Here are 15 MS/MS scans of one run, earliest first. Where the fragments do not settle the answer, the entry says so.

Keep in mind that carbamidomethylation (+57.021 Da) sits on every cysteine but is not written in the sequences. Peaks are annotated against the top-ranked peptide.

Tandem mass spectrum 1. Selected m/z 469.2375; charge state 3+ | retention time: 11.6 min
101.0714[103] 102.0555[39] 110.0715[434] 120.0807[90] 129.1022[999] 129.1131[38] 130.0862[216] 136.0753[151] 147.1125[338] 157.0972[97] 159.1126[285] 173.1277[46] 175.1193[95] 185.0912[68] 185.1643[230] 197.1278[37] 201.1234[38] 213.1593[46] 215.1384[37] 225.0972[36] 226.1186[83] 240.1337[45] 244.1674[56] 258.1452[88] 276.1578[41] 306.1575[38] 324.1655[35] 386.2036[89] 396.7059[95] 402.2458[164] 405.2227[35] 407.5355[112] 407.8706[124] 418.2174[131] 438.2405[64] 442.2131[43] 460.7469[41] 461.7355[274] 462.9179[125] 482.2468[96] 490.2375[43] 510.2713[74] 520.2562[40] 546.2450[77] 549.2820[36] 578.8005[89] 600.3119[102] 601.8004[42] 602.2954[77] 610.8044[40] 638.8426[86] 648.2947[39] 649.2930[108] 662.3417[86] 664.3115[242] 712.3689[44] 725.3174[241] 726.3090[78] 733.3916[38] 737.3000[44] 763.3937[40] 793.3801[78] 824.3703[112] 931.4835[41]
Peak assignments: y1-18 (129.1022), y1 (147.1125), y1-17 (130.0862), Q immonium (101.0714), a2 (157.0972), y2-18 (258.1452), y6 (662.3417), y11-17^2 (602.2954), b2 (185.0912), y9^2 (490.2375), y11-18^2 (601.8004), y2 (276.1578), y11^2 (610.8044), y7 (763.3937), E immonium (102.0555)
Likeliest peptide: SPQLSETSNGKEK selected as M+1 (99%)
Mods: none; Theoretical neutral mass: 1403.6892 Da; Matched intensity: 33%; Backbone bonds with an ion: 6 of 12; Order not shown by the fragments: S1-P2, Q3-L4, S5-E6, S8-K11

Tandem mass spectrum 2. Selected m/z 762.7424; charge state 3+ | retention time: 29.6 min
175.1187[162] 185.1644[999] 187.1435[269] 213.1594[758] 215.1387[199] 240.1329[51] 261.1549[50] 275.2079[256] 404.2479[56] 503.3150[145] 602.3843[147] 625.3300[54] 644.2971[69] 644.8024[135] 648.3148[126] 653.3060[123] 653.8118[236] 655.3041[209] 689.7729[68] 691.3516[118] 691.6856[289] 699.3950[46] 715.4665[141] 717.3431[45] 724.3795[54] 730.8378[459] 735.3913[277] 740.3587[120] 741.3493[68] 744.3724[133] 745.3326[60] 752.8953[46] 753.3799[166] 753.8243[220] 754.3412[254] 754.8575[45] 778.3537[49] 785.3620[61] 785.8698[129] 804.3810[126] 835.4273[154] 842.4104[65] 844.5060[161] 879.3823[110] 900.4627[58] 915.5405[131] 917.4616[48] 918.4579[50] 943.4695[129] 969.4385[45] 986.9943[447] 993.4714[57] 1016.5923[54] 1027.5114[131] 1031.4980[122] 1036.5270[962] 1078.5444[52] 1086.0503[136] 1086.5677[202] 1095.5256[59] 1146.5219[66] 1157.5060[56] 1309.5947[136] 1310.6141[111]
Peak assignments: a2 (185.1644), y19^2 (1036.5270), b2 (213.1594), y18^2 (986.9943), y19^3+i (691.6856), y2 (275.2079), y7 (844.5060), y15^2 (835.4273), y5 (602.3843), y4 (503.3150), y6 (715.4665), y20^2 (1086.0503), y8 (915.5405), y19-18^2 (1027.5114), y17^2 (943.4695), b15^2+i (785.8698), y19^3 (691.3516), b15^2 (785.3620), y3 (404.2479), y9 (1016.5923)
Likeliest peptide: IVVSSEHGKDESTAELVVEKK selected as M+2 (99%)
Mods: none; Theoretical neutral mass: 2283.1958 Da; Matched intensity: 51%; Backbone bonds with an ion: 13 of 20; Order not shown by the fragments: S5-E6, H7-S12

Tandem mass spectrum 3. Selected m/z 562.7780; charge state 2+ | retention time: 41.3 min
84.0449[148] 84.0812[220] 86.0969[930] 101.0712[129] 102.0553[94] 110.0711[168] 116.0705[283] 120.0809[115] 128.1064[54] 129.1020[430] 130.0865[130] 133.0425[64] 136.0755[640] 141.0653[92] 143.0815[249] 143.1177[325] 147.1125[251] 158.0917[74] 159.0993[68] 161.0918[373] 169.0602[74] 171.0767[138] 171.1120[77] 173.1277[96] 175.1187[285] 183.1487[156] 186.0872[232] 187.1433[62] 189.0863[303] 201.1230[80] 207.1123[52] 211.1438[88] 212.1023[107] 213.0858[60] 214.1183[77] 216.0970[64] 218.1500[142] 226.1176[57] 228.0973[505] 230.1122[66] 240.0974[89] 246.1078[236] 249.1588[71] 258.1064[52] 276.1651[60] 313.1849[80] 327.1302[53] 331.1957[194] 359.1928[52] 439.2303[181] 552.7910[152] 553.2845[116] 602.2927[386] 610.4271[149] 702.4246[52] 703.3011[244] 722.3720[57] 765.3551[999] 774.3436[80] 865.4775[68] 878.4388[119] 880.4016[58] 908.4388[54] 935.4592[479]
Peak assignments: y5 (765.3551), L/I immonium (86.0969), Y immonium (136.0755), b3-18 (228.0973), y7 (935.4592), y4 (602.2927), a2 (161.0918), internal-GI-28 (143.1177), b2 (189.0863), y1 (175.1187), b3 (246.1078), a4 (331.1957), y3 (439.2303), b2-18 (171.0767), y6 (878.4388), internal-GI (171.1120), y1-17 (158.0917), y2 (276.1651), b4 (359.1928)
Likeliest peptide: STGIYYYTR selected as M+1 (99%)
Mods: none; Theoretical neutral mass: 1122.5346 Da; Matched intensity: 55%; Backbone bonds with an ion: 7 of 8; Order not shown by the fragments: S1-T2

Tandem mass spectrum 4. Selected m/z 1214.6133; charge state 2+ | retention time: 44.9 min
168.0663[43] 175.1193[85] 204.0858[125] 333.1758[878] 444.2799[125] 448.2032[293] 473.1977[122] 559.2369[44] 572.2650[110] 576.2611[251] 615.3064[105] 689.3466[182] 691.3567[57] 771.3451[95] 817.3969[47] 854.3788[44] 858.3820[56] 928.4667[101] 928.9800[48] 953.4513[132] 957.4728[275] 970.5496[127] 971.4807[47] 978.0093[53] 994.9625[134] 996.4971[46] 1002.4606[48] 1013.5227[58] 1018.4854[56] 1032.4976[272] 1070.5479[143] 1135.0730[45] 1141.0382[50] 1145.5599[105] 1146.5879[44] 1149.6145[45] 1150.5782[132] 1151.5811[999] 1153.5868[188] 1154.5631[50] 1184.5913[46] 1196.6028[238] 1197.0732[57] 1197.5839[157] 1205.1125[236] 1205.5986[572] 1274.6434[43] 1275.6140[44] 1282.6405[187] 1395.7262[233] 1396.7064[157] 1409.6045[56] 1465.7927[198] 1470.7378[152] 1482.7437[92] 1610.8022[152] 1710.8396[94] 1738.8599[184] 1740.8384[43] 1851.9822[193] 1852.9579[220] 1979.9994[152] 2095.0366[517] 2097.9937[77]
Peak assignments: y3 (333.1758), p-17^2 (1205.5986), b19 (2095.0366), y4 (448.2032), b9 (957.4728), y9 (1032.4976), y5 (576.2611), p-18^2 (1205.1125), b13 (1395.7262), b17 (1851.9822), b11 (1153.5868), b12 (1282.6405), b16 (1738.8599), y6 (689.3466), y13 (1470.7378), b15 (1610.8022), b18 (1979.9994), y19^2 (1070.5479), b5 (473.1977), b6 (572.2650), y10 (1145.5599), y16^2 (928.4667), y15-17 (1710.8396), b14 (1482.7437), y18^2 (1013.5227), y17^2 (978.0093), b21^2 (1141.0382), y7 (817.3969), y20^2 (1135.0730), y5-17 (559.2369), y11 (1274.6434)
Likeliest peptide: SAENAVQTRPVEISQQLQDGEK selected as M+1 (99%)
Mods: none; Theoretical neutral mass: 2426.2037 Da; Matched intensity: 60%; Backbone bonds with an ion: 16 of 21; Order not shown by the fragments: S1-A2, Q7-R9, P10-V11, G20-E21

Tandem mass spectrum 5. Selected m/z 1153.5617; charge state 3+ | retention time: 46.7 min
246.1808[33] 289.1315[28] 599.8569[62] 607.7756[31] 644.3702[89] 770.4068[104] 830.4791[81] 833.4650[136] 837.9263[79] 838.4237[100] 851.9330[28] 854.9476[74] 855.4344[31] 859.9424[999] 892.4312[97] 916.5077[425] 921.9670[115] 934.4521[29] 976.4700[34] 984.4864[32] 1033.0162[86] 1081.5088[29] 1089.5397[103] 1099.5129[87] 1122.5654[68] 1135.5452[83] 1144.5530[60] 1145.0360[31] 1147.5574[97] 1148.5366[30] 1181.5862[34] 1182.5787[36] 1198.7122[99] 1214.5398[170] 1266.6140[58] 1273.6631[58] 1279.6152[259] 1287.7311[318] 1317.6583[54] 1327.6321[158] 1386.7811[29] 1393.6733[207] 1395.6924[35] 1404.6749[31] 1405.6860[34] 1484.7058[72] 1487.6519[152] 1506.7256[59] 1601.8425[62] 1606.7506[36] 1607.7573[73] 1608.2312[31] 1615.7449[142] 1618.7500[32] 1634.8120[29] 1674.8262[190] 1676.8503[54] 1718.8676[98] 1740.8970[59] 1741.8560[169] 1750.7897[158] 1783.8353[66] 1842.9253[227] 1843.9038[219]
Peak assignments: y11 (1279.6152), y17 (1842.9253), y12 (1393.6733), y15 (1674.8262), b11 (1214.5398), b12 (1327.6321), b13 (1487.6519), b14 (1615.7449), y17^2 (921.9670), y15^2+i (838.4237), p-17^3 (1147.5574), b16^2 (892.4312), b10 (1099.5129), b19^2 (1033.0162), y15^2 (837.9263), y20^2 (1122.5654), b16 (1783.8353), y13 (1506.7256), y10 (1182.5787), b29^2 (1606.7506), b18^2 (976.4700), y2 (246.1808), b9 (984.4864), b11^2 (607.7756), b26^2 (1404.6749), b10-18 (1081.5088)
Likeliest peptide: SSQRPQTQADDLCKPAPAINPNTSTEFQEVK selected as M+1 (90%)
Mods: only the fixed ones; Theoretical neutral mass: 3456.6580 Da; Matched intensity: 39%; Backbone bonds with an ion: 13 of 30; Order not shown by the fragments: S1-A9, P15-A16, P17-A18, N22-E26, F27-E29, V30-K31

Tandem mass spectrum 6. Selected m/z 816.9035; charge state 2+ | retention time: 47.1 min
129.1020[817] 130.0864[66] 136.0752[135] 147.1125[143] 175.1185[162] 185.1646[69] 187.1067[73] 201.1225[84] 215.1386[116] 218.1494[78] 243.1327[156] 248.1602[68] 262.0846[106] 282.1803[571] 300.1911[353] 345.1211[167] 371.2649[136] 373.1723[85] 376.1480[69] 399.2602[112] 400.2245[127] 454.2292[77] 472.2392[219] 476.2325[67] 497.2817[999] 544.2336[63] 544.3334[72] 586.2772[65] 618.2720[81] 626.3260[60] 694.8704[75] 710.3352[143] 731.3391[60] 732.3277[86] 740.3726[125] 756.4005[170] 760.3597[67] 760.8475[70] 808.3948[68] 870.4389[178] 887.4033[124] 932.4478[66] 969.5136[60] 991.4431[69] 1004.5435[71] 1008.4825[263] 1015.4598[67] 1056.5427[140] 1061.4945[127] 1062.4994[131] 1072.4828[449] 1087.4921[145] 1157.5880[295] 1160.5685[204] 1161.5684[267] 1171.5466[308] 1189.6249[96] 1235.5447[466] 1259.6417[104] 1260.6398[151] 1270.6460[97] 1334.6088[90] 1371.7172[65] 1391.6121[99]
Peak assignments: y1-18 (129.1020), y10+i (1161.5684), b4 (472.2392), y10 (1160.5685), y11+i (1260.6398), y1 (147.1125), y9+i (1062.4994), y9 (1061.4945), y11 (1259.6417), b3 (373.1723), y2-17 (201.1225), y2 (218.1494), b4-18 (454.2292), y4 (476.2325), y1-17 (130.0864), y8 (932.4478)
Likeliest peptide: DEKVVEEEVVEEAK selected as M+1 (90%)
Mods: none; Theoretical neutral mass: 1630.7938 Da; Matched intensity: 26%; Backbone bonds with an ion: 7 of 13; Order not shown by the fragments: D1-K3, E7-V10

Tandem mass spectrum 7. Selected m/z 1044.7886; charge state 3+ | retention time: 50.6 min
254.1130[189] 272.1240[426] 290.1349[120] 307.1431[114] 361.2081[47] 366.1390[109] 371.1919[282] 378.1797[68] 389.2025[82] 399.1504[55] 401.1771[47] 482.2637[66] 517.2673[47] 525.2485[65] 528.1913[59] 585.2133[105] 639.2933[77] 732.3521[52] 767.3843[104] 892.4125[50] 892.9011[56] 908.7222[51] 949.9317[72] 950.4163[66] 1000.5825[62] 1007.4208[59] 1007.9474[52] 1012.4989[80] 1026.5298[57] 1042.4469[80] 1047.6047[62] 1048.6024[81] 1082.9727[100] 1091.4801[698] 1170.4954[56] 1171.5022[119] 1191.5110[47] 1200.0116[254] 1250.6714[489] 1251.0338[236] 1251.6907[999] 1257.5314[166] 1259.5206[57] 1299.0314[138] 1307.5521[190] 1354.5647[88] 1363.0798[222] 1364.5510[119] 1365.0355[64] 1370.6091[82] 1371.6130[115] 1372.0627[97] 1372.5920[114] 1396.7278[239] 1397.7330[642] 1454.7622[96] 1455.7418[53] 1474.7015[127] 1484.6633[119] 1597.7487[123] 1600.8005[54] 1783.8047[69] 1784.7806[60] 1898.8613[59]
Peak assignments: y19^2 (1091.4801), b3-18 (272.1240), b4-18 (371.1919), y21^2 (1200.0116), y24-17^2 (1363.0798), y23^2 (1307.5521), y10 (1257.5314), y23-17^2 (1299.0314), y13 (1597.7487), b3 (290.1349), y20^2 (1171.5022), y12 (1484.6633), y11+i (1371.6130), y2 (307.1431), internal-PADDAD (585.2133), y6 (767.3843), y19-17^2 (1082.9727), y11 (1370.6091), b4 (389.2025), y8 (1042.4469), y5 (639.2933), y16^2 (949.9317), y15 (1783.8047), y3 (378.1797), y4 (525.2485), y17^2 (1007.4208), y16 (1898.8613), y9 (1170.4954), internal-PADD (399.1504), b7 (732.3521), y15^2 (892.4125), a4 (361.2081), y21-17^2 (1191.5110), internal-QNTG (401.1771), b5 (517.2673)
Likeliest peptide: STTVQNTGCPADDADLNLSQCDKNFACK selected as M+2 (98%)
Mods: only the fixed ones; Theoretical neutral mass: 3129.3438 Da; Matched intensity: 50%; Backbone bonds with an ion: 20 of 27; Order not shown by the fragments: S1-T3, N6-T7, P10-A11, A14-D15, C21-D22, C27-K28

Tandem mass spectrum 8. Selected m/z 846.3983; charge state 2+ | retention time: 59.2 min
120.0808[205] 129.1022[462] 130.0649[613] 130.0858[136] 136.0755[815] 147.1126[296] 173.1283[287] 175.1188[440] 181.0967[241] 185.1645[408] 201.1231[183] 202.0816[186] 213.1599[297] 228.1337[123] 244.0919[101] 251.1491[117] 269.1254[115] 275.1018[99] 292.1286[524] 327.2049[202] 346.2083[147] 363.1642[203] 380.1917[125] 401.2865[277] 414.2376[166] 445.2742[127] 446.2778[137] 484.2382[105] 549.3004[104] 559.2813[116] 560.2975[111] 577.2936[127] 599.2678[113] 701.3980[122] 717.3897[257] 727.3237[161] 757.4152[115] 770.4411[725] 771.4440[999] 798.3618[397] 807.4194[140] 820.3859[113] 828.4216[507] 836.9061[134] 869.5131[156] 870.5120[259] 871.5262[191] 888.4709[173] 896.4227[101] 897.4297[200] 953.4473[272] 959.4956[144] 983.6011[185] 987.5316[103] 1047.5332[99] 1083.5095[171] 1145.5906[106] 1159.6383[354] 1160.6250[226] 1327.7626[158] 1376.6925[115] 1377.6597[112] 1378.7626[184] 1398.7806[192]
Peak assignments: y1 (175.1188), y10 (888.4709), p-18^2 (836.9061), y15 (1376.6925), y13 (1145.5906), y11 (987.5316), b2 (244.0919)
Likeliest peptide: QDAACSAVMGAAVAVGGR selected as M+1 (20%); or Q(deam)DAACSAVMGAAVAVGGR (5%); or something unlisted (75%)

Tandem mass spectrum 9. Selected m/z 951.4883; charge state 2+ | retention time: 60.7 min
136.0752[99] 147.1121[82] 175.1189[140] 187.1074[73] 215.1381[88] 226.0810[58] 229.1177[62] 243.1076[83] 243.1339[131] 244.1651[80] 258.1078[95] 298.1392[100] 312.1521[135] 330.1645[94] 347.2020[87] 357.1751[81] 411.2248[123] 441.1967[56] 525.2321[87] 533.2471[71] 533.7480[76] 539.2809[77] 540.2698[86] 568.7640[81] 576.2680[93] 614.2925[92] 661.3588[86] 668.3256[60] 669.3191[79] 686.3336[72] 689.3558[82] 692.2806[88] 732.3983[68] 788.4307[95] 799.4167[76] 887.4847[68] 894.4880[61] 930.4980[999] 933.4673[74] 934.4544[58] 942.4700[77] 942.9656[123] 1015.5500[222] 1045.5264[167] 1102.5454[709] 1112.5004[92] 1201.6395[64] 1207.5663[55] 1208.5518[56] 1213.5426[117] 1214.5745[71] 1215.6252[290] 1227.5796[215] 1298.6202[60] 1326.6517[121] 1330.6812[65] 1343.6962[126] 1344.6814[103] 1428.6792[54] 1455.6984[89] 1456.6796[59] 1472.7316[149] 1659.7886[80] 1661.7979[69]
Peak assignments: y9 (930.4980), y11 (1102.5454), y12 (1215.6252), y10 (1045.5264), y14 (1472.7316), y1 (175.1189), b3-18 (312.1521), b2 (243.1339), y13 (1343.6962), p-17^2+i (942.9656), b4-18 (411.2248), y13-17 (1326.6517), internal-EQ (258.1078), b3 (330.1645), y14-17 (1455.6984), a2 (215.1381), y3 (347.2020), b5-18 (540.2698), y6 (661.3588), internal-VEQ (357.1751), p-17^2 (942.4700), b7 (799.4167), internal-SV (187.1074), b6 (686.3336), y7 (732.3983), internal-VE (229.1177), b6-18 (668.3256)
Likeliest peptide: LESVEQLGDPTANSLATR selected as M+1 (99%)
Mods: none; Theoretical neutral mass: 1899.9538 Da; Matched intensity: 59%; Backbone bonds with an ion: 12 of 17; Order not shown by the fragments: L1-E2, P10-T11, N13-L15, A16-T17

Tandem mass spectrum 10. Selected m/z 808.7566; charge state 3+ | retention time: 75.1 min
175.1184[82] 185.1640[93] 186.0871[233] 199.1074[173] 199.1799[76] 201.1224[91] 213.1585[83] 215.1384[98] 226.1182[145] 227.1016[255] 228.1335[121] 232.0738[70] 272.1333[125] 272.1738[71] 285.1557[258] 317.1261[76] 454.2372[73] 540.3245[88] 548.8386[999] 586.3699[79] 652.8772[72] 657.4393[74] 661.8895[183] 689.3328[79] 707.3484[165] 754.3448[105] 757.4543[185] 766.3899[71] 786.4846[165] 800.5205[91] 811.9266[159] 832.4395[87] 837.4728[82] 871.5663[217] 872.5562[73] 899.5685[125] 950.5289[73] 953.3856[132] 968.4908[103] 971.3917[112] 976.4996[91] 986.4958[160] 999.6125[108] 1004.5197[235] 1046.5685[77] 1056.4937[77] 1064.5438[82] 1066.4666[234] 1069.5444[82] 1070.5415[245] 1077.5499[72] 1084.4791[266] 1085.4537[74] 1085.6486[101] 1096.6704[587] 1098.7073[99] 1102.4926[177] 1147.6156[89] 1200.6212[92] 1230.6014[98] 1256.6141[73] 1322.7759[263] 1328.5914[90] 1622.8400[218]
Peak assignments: b3 (285.1557), y9 (1070.5415), b2 (186.0871), y14 (1622.8400), y14^2 (811.9266), y2-17 (272.1333), y19^2 (1069.5444), y1 (175.1184), y5 (586.3699), y10 (1256.6141)
Likeliest peptide: NAVMNAAKPGVLWTDMHLLANR selected as M+2 (80%); or NAVMN(deam)AAKPGVLWTDMHLLANR selected as M+1 (5%)

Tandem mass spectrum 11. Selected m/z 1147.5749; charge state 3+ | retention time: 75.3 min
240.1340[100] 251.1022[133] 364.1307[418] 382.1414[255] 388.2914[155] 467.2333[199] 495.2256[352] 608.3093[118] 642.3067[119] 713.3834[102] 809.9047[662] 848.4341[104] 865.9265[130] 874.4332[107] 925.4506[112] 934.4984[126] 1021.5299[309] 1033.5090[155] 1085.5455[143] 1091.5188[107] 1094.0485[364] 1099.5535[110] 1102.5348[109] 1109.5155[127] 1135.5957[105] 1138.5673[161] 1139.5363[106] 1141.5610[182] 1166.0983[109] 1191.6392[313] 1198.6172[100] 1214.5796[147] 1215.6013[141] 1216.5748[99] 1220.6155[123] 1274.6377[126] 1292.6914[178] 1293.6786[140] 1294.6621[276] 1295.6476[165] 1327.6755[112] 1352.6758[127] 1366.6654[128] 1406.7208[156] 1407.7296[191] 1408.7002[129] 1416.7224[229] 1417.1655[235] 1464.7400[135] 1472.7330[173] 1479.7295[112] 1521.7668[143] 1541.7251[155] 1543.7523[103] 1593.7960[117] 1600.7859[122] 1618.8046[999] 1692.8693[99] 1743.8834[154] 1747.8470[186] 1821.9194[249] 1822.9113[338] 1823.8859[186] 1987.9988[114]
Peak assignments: y15 (1618.8046), y15^2 (809.9047), b3-18 (364.1307), b4 (495.2256), b16+i (1822.9113), y11 (1191.6392), y9 (1021.5299), y24^2 (1294.6621), b3 (382.1414), b16 (1821.9194), y26^2 (1416.7224), a4 (467.2333), y13+i (1407.7296), y16 (1747.8470), p-17^3 (1141.5610), y12 (1292.6914), y13 (1406.7208), y3 (388.2914), y14 (1521.7668), y27-17^2 (1464.7400), b2 (251.1022), y16-17^2 (865.9265), b12 (1366.6654), b10 (1109.5155), y8 (934.4984), y15-18 (1600.7859), b5 (608.3093), b14 (1593.7960), b13 (1479.7295), y21^2 (1166.0983), b10-18 (1091.5188), y16^2 (874.4332), b15 (1692.8693)
Likeliest peptide: YSMIIEDGTVKELNVEPDNTGLSCSLADKIK selected as M+1 (99%)
Mods: only the fixed ones; Theoretical neutral mass: 3438.6898 Da; Matched intensity: 63%; Backbone bonds with an ion: 18 of 30; Order not shown by the fragments: Y1-S2, E6-D7, G8-V10, K11-E12, G21-L22, C24-D28, K29-K31

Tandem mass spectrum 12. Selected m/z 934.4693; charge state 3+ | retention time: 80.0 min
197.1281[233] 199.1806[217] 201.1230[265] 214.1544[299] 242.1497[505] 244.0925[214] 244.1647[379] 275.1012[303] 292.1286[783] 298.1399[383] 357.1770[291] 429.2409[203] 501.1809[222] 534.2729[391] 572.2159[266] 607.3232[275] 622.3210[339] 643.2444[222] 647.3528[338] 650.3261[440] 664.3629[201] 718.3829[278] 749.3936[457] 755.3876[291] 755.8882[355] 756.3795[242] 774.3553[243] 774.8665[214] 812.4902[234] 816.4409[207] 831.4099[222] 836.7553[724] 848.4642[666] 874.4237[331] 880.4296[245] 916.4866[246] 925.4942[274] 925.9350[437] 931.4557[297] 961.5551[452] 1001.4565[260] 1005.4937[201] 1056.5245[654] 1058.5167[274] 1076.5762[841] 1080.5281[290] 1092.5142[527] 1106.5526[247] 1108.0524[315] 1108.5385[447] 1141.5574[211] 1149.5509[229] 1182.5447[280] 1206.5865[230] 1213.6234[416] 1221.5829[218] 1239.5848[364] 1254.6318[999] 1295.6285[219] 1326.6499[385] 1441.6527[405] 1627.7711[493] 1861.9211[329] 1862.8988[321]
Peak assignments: y22^2 (1254.6318), y9 (1076.5762), b2 (292.1286), y22^3 (836.7553), y7 (848.4642), y18^2 (1056.5245), y6 (749.3936), y8 (961.5551), y5 (650.3261), y10 (1213.6234), internal-PEA (298.1399), internal-PEAVHI (647.3528), y16 (1861.9211), b2-17 (275.1012), y16^2 (931.4557), y10^2 (607.3232)
Likeliest peptide: YQPEAVHIAYGEDIHDIVVTWSTR selected as M+2 (90%)
Mods: none; Theoretical neutral mass: 2798.3664 Da; Matched intensity: 37%; Backbone bonds with an ion: 9 of 23; Order not shown by the fragments: Y1-Q2, P3-V6, H7-I8, A9-I14, T20-R24

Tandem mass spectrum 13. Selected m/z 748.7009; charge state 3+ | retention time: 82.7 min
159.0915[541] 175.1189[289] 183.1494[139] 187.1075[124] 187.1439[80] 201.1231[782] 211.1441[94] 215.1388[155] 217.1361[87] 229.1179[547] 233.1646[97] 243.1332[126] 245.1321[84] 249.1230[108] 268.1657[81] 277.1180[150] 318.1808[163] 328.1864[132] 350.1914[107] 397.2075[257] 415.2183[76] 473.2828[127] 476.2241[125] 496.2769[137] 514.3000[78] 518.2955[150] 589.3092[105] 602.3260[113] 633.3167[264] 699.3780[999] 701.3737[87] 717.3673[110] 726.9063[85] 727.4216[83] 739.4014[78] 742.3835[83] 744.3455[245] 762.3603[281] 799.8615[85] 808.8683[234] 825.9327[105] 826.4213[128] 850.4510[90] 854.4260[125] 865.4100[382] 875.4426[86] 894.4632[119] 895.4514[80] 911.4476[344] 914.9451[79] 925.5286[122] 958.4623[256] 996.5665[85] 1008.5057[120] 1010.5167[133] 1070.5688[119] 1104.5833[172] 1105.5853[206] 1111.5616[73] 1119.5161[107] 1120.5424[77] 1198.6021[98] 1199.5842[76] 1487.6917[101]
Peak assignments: a2 (201.1231), b2 (229.1179), W immonium (159.0915), y15^2 (865.4100), y7 (911.4476), y1 (175.1189), b4-18 (397.2075), y17^2 (958.4623), y13^2 (744.3455), y14^2 (808.8683), internal-IE-28 (215.1388), b5-18 (496.2769), y8 (1010.5167), b3 (328.1864), internal-IE (243.1332), y6 (854.4260), y3 (476.2241), internal-VS (187.1075), y5 (717.3673), y4 (589.3092), y13 (1487.6917), y10 (1198.6021), b17-18^2 (875.4426), y14-18^2 (799.8615), y16^2 (914.9451), b4 (415.2183), y9 (1111.5616)
Likeliest peptide: DIVSVIESSDSTVGHQIWDR selected as M+1 (99%)
Mods: none; Theoretical neutral mass: 2242.0866 Da; Matched intensity: 52%; Backbone bonds with an ion: 15 of 19; Order not shown by the fragments: D1-I2, S8-D10, W18-D19

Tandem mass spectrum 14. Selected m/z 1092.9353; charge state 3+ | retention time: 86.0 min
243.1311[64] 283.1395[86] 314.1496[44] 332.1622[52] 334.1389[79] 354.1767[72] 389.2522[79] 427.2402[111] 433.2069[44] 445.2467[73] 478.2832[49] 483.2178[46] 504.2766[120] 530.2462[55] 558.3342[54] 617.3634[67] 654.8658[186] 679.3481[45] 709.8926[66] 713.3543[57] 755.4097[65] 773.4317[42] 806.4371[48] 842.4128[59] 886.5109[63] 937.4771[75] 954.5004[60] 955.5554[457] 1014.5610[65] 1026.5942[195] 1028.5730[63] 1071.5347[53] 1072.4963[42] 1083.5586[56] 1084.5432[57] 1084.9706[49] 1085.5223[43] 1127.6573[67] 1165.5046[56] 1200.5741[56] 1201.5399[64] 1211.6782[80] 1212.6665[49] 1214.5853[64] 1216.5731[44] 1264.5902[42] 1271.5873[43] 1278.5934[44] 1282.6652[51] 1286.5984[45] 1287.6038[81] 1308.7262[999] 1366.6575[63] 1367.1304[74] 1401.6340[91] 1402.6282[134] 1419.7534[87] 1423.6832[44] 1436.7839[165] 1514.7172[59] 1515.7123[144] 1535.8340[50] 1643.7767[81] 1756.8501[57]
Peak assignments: y12 (1308.7262), y8 (955.5554), y9 (1026.5942), y12^2 (654.8658), y13 (1436.7839), y4 (504.2766), b4-18 (427.2402), y13-17 (1419.7534), internal-QPG (283.1395), y11 (1211.6782), y3 (389.2522), b4 (445.2467), internal-PGQA (354.1767), b10 (1127.6573), y5 (617.3634), y13-18^2 (709.8926), b7-18 (755.4097), b9 (1014.5610), b8 (886.5109), b5 (558.3342), b3 (332.1622), y14 (1535.8340), y8^2 (478.2832), b3-18 (314.1496), b7 (773.4317)
Likeliest peptide: MLSLISQIQLGGVQTGNVQPGQAPQLIDTIR selected as M+1 (95%)
Mods: none; Theoretical neutral mass: 3274.7707 Da; Matched intensity: 59%; Backbone bonds with an ion: 16 of 30; Order not shown by the fragments: M1-S3, S6-Q7, G11-N17, G21-Q22, P24-L26, T29-R31

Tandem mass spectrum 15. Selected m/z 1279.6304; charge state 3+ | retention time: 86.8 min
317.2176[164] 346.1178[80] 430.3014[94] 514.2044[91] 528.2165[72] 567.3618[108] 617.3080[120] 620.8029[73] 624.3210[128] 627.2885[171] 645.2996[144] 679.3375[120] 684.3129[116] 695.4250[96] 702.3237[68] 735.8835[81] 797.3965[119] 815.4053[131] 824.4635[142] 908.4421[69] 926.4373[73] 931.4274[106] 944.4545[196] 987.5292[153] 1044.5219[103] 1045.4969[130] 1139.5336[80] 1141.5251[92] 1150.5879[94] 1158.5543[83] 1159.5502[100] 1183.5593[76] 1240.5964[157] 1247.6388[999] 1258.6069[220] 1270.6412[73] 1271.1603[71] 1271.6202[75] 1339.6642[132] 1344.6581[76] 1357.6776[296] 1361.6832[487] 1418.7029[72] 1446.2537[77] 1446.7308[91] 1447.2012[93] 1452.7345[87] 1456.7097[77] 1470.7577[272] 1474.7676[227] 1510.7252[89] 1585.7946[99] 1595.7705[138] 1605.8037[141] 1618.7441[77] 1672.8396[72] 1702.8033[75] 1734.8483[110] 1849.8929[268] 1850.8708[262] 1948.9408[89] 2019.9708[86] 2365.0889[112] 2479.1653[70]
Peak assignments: y10 (1247.6388), y11 (1361.6832), b15 (1357.6776), b16 (1470.7577), y15 (1849.8929), y12 (1474.7676), b14 (1258.6069), b10 (944.4545), b7-18 (627.2885), y3 (317.2176), b14-18 (1240.5964), y8 (987.5292), b7 (645.2996), y7 (824.4635), y13 (1605.8037), y29^2 (1595.7705), b15-18 (1339.6642), b9 (815.4053), y10^2 (624.3210), a7 (617.3080), b9-18 (797.3965), b8-18 (684.3129), y20 (2365.0889), y14 (1734.8483), y5 (567.3618), b13 (1159.5502), y6 (695.4250), y9 (1150.5879), y4 (430.3014), b13-18 (1141.5251), y27^2 (1510.7252), y16 (1948.9408), b16-18 (1452.7345), y17 (2019.9708), y19^2 (1139.5336), y11-17 (1344.6581), b10-18 (926.4373), b6-18 (528.2165), b8 (702.3237)
Likeliest peptide: IGTCGGVGIEGGTVVISEEAVDEMLNPYYEQHILGK selected as M+2 (99%)
Mods: only the fixed ones; Theoretical neutral mass: 3833.8492 Da; Matched intensity: 74%; Backbone bonds with an ion: 24 of 35; Order not shown by the fragments: I1-V7, G11-T13, L34-K36

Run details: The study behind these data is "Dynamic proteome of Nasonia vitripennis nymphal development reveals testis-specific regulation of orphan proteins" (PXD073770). Sample organism: Nasonia vitripennis. Digestion enzyme: trypsin. Which instrument? Q Exactive HF.